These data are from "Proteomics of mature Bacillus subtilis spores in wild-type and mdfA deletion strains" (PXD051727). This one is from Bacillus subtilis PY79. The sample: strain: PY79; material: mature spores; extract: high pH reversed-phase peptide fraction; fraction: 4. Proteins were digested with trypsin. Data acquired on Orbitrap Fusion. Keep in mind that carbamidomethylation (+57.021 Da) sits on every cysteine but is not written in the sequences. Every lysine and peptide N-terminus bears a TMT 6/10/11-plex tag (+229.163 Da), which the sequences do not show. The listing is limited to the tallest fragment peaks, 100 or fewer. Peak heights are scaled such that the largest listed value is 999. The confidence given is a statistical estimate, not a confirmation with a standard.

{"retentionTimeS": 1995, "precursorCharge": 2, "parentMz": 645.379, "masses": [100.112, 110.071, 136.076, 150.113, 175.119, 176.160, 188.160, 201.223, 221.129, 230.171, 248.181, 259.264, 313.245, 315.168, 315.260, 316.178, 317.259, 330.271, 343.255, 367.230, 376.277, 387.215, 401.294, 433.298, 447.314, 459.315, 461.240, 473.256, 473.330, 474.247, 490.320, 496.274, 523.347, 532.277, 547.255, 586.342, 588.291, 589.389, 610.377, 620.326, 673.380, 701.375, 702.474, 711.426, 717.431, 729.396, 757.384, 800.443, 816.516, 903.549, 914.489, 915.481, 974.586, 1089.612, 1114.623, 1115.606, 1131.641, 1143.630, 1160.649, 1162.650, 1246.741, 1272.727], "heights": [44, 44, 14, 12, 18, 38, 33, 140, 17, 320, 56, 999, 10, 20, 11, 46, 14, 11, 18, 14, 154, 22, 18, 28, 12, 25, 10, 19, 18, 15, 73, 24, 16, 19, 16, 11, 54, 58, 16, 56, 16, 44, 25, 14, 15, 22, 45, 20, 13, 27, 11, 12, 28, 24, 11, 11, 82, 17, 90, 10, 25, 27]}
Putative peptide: HEVTFAK (prob. 90%)
Modifications: only the fixed ones
Molecular formula: C54[13C]8H98N12[15N]2O15
Calculated monoisotopic mass: 1288.7545 Da
Intensity explained: 18%
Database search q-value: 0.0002
Source protein: Glutamate-1-semialdehyde 2,1-aminomutase 2 (gsaB, P71084)
Protein positions: 93-99
Observed mass: 1288.743 Da
Stretches of unproven order: V3-F5
Peaks accounted for:
* 110.071 = immonium H
* 230.171 = whole tag
* 367.230 = b1
* 376.277 = y1
* 447.314 = y2
* 496.274 = b2
* 914.489 = b6